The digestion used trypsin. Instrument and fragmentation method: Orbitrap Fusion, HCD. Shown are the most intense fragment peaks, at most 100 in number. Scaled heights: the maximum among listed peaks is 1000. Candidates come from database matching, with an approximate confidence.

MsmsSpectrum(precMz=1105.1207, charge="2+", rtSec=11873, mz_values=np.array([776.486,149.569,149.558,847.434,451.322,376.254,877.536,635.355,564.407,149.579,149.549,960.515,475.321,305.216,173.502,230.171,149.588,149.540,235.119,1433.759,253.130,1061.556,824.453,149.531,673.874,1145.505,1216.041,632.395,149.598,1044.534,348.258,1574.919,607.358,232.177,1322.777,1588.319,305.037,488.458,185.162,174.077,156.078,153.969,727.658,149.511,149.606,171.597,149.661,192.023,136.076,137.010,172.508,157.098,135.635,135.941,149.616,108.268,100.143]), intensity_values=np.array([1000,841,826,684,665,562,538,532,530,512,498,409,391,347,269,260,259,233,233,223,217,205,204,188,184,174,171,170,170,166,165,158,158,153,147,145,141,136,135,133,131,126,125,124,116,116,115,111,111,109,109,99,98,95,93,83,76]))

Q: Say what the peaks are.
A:
451.322 y(1)
564.407 y(2)
776.486 y(4)
877.536 y(5)
1574.919 y(12)
376.254 b(1)
475.321 b(2)
635.355 b(3)
847.434 b(5)
960.515 b(6)
1061.556 b(7)
1433.759 b(11)
348.258 a(1)
607.358 a(3)
305.216 intact tag

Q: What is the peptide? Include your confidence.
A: [+304.2071]-AVC[+57.0215]PDITATVTPDLK[+304.2071] (prob. 99%)

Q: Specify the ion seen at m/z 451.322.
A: m/z 451.322 is identified as y(1), representing the last residue (K), charge 1+.

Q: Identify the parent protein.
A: Phosphoribosylformylglycinamidine synthase (Pfas, Q5SUR0), residues 828 to 842.

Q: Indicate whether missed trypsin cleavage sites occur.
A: Missed sites: 0.

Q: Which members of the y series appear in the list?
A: y1, y2, y4, y5 and y12.